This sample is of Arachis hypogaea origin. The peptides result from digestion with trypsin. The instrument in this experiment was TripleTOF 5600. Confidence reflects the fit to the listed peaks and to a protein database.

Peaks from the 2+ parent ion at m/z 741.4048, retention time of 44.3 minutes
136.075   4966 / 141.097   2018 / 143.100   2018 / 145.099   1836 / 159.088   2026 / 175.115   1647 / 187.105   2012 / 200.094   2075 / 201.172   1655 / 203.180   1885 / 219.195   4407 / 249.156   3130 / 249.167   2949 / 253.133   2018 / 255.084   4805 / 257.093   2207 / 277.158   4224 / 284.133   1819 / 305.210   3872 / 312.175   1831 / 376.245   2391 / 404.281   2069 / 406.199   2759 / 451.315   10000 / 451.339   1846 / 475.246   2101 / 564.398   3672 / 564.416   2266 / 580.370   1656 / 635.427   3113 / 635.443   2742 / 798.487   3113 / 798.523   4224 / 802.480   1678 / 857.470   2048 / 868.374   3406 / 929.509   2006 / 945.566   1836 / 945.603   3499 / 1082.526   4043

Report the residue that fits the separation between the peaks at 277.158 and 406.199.
The interval measures 129.041 and matches glutamate (E), residue mass 129.043.

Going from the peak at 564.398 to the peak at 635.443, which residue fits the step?
The gap comes to 71.045. The residue that fits is alanine (A), residue mass 71.037.

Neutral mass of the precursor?
That works out to 1480.795 Da: (m/z − 1.00728) × 2.

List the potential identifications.
YLEMFYALK(+304.21) - 99%

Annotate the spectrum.
451.315 -> y1, 136.075 -> imm Y, 277.158 -> b2, 305.210 -> cleaved tag, 564.398 -> y2, 249.156 -> a2, 798.487 -> y4, 406.199 -> b3, 635.443 -> y3, 945.566 -> y5

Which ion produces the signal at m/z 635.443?
Ion: y3. m/z: 635.443. Corresponds to the last 3 residues (ALK), charge 1+.

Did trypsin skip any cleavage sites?
None.

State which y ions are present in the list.
y1, y2, y3, y4 and y5.

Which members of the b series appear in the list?
b2 and b3.